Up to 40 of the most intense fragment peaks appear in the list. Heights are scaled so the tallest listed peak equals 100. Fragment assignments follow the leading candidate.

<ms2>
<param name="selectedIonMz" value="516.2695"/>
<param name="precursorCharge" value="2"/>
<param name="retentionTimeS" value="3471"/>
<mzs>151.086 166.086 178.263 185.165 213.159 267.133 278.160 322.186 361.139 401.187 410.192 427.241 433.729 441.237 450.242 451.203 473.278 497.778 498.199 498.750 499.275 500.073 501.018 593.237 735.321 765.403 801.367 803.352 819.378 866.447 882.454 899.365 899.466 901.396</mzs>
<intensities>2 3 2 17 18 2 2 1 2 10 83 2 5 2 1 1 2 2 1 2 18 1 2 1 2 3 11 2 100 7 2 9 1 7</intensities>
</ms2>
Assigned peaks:
- y1, 166.086
- y2, 267.133
- y7, 819.378
- y7^2, 410.192
- b2, 213.159
- b7, 765.403
- b8, 866.447
- b8^2, 433.729
- y7-18, 801.367
- y7-18^2, 401.187
- a2, 185.165
Rank 1: VLPGHFNTF
P(correct): 0.90
Also possible: none
Formula: C50H70N12O12 | Calculated monoisotopic mass: 1030.5236 Da | Precursor mass error: +0.8 ppm | Cleavages seen: 3 of 8 | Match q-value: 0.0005 | From protein: Acyl-coenzyme A thioesterase MBLAC2 (MBLAC2, Q68D91) | Protein positions: 227-235 | Precursor neutral mass: 1030.524 Da | Residues whose order the peaks leave open: V1-L2, P3-N7

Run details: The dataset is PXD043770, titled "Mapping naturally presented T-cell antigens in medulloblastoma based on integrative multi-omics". Source organism: Homo sapiens. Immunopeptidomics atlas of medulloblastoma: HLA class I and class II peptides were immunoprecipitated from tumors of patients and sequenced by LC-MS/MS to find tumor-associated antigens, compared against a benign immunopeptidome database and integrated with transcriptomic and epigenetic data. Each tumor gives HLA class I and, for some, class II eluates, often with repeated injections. The sample: material: brain tumor tissue; clinical group: medulloblastoma; extract: HLA class I immunoprecipitation (W6/32). The peptides were measured without protease digestion. Instrument = Orbitrap Fusion Lumos; fragmentation = CID.